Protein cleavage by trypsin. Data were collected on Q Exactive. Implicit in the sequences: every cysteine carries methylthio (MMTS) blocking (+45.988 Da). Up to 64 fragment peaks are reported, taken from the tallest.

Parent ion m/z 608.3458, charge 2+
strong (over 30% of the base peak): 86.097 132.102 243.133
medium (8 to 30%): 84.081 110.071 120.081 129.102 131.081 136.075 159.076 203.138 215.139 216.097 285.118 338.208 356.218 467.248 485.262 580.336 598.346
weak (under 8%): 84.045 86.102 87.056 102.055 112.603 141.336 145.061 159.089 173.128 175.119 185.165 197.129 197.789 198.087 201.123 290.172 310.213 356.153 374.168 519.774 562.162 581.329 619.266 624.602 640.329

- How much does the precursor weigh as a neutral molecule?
  1214.677 Da. Working: subtract the proton mass 1.00728 from the m/z, then multiply by 2.

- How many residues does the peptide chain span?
  The peptide is 12 residues long.

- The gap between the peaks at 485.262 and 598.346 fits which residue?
  A residue mass of 113.084, that of leucine or isoleucine (L/I), matches the observed gap of 113.084.

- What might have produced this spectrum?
  1. ELIEIISGASAL 0.99

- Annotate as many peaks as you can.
  132.10	y1
203.14	y2
290.17	y3
243.13	b2
356.22	b3
485.26	b4
598.35	b5
338.21	b3-H2O
467.25	b4-H2O
580.34	b5-H2O
102.06	a1
215.14	a2
131.08	internal AS-CO
145.06	internal SG
159.08	internal AS
173.13	internal IS-CO
198.09	internal SGA-H2O
201.12	internal IS
216.10	internal SGA
84.05	imm. E-H2O
86.10	imm. L/I

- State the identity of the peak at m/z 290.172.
  For m/z 290.172, the assignment is y3: the last 3 residues (SAL), charge 1+.

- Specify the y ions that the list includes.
  y1, y2 and y3.